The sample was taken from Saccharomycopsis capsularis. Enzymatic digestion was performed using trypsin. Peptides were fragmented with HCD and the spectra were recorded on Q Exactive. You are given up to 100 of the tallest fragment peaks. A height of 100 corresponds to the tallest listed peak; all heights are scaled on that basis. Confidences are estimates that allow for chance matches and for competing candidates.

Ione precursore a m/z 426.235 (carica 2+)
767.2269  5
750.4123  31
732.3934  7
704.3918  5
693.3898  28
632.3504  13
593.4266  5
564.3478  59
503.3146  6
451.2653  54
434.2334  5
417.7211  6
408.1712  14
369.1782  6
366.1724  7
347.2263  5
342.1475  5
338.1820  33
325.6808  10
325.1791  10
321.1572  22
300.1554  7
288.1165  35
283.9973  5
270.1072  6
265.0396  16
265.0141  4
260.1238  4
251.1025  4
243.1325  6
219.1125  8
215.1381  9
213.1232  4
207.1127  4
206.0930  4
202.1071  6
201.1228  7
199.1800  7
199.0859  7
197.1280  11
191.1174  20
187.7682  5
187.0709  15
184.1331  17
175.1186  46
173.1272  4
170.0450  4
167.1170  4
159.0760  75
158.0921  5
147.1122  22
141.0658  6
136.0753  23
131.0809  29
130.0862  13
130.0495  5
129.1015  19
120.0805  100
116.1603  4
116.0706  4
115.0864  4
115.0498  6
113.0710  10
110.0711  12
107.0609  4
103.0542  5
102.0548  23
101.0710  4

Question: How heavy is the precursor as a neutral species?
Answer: Computed: 850.455 Da. Method: (m/z − 1.00728) × 2.

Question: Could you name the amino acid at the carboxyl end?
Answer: R, that is, arginine.

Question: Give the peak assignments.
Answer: 131.0809 is a2 | 136.0753 is immonium Y | 141.0658 is b2-18 | 158.0921 is y1-17 | 159.0760 is b2 | 175.1186 is y1 | 187.0709 is int(GQ[Deamidated]) | 215.1381 is int(Q[Deamidated]I-28) | 243.1325 is int(Q[Deamidated]I) | 260.1238 is a3 | 270.1072 is b3-18 | 288.1165 is b3 | 300.1554 is int(GQ[Deamidated]I) | 321.1572 is y2-17 | 338.1820 is y2 | 417.7211 is p-17^2 | 451.2653 is y3 | 564.3478 is y4 | 693.3898 is y5 | 750.4123 is y6

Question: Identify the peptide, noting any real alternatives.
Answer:
#1 TGQ[Deamidated]IIYR, 0.99

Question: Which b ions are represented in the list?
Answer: b2 and b3.